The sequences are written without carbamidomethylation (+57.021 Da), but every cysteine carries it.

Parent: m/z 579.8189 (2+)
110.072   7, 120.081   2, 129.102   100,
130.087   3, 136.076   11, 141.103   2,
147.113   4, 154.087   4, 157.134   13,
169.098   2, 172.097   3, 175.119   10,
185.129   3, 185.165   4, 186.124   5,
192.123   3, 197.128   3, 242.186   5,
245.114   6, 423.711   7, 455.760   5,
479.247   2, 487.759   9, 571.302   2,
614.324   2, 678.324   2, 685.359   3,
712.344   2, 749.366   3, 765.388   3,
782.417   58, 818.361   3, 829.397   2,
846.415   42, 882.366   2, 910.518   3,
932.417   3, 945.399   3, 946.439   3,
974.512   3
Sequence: ALKPANM[Oxidation]LER, probability 99%
Elemental formula: C49H87N15O15S | Monoisotopic mass: 1157.6227 Da | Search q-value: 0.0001 | Protein match: N-alpha-acetyltransferase 15, NatA auxiliary subunit (NAA15, Q9BXJ9) | Neutral mass: 1157.623 Da | Order not fixed by the main ion series: A1-L2, N6-E9
Identified fragments:
m/z 782.417: y7-CH4SO
m/z 846.415: y7
m/z 157.134: a2
m/z 175.119: y1
m/z 487.759: y8++
m/z 423.711: y7++
m/z 455.760: y8-CH4SO++
m/z 910.518: y8-CH4SO
m/z 749.366: y6
m/z 185.129: b2
m/z 974.512: y8
m/z 614.324: y5-CH4SO
m/z 571.302: prec-NH3++
m/z 678.324: y5
m/z 829.397: y7-NH3
m/z 479.247: y8-NH3++

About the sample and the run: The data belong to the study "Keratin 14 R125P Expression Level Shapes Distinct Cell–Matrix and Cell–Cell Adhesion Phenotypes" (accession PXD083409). Species: Homo sapiens. Recorded for this sample: material: integrin adhesion complexes from keratinocytes; time: 72 h culture; extract: DTBP-crosslinked integrin adhesion complex isolation, in-gel trypsin digestion. Enzyme used for proteolysis: trypsin. The experiment used Q Exactive HF as its mass spectrometer.